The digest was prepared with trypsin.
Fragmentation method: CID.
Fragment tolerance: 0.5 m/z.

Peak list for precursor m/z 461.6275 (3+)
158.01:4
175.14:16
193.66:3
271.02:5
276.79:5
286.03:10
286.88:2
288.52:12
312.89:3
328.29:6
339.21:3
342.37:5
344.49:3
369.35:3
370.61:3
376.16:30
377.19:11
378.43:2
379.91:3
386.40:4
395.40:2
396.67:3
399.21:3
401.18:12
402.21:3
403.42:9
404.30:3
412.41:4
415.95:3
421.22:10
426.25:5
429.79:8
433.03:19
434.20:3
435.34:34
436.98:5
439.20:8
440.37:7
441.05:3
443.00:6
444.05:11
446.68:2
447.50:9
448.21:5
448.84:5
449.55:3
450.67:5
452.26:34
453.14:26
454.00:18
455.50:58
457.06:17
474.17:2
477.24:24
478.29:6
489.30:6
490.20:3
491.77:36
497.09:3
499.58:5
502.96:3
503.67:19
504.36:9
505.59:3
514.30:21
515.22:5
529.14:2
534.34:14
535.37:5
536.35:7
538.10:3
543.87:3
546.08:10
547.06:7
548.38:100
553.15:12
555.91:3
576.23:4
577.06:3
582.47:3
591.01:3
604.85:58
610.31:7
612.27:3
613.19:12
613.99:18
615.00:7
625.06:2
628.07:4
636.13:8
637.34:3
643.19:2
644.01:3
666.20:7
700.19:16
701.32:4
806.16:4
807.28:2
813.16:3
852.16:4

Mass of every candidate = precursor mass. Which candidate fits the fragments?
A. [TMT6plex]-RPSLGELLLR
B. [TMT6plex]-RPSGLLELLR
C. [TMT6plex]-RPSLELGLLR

Candidate A. Matched b and y ions stand at 18 for A, 15 for B and 14 for C.

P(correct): 0.99
Marked peaks: 175.14 = y1; 401.18 = y3; 514.30 = y4; 700.19 = y6; 435.34 = b6^2; 491.77 = b7^2; 548.38 = b8^2; 604.85 = b9^2; 402.21 = y3+i; 515.22 = y4+i; 701.32 = y6+i